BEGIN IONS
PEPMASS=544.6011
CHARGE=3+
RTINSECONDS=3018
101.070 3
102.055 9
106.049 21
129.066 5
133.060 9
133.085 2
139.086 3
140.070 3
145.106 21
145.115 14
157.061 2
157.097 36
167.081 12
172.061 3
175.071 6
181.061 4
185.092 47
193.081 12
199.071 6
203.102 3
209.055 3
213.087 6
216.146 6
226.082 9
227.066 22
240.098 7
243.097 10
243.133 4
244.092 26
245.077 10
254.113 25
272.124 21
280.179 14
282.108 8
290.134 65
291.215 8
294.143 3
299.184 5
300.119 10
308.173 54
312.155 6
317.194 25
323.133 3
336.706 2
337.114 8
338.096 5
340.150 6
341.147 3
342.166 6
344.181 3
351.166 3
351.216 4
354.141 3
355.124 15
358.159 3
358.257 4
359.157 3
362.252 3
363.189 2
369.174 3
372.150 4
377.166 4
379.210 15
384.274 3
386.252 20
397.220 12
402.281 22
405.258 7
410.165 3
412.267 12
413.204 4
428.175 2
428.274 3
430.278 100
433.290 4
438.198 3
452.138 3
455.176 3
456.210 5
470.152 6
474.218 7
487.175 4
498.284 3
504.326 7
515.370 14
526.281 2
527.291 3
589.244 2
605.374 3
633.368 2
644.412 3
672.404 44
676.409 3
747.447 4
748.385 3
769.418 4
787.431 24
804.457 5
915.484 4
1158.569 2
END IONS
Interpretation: (+144.10)-ATLLEDQQDPSPSS - very high
Mods: an iTRAQ 4-plex tag on the N-terminus
Monoisotopic mass: 1630.7808 Da
Explained intensity: 44%
Cleavages seen: 12 of 13
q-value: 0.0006
Source protein: Echinoderm microtubule-associated protein-like 4 (EML4, Q9HC35)
Observed mass: 1630.781 Da
Labelled peaks: imm. Q = 101.070; imm. E = 102.055; y1 = 106.049; y2-H2O = 175.071; y2 = 193.081; b1 = 216.146; y3-H2O = 272.124; DPS-H2O internal = 282.108; y3 = 290.134; b2-H2O = 299.184; DPS internal = 300.119; b2 = 317.194; LED-H2O internal = 340.150; QDP internal = 341.147; LED internal = 358.159; y4-H2O = 359.157; PSPS internal = 369.174; DQQ internal = 372.150; y4 = 377.166; a3 = 402.281; b3-H2O = 412.267; QDPS internal = 428.175; b3 = 430.278; y5-H2O = 456.210; y5 = 474.218; DQQD internal = 487.175; y6 = 589.244; a5 = 644.412; b5 = 672.404; b6-H2O = 769.418; b6 = 787.431; b7 = 915.484; b9 = 1158.569

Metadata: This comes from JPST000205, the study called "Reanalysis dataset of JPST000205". Species sampled: Homo sapiens. iTRAQ 4-plex labelled peptides from HCT116 clones, SCX fractionation, reversed-phase LC-MS/MS on LTQ Orbitrap Velos with HCD (and CID) fragmentation. Sample conditions: strain: HCT116; material: cells; health: colorectal cancer; itraq mix: metastatic clone (116, 117) vs non-metastatic parent clone (114, 115). The digesting enzyme was trypsin. The measurements were made on LTQ Orbitrap Velos.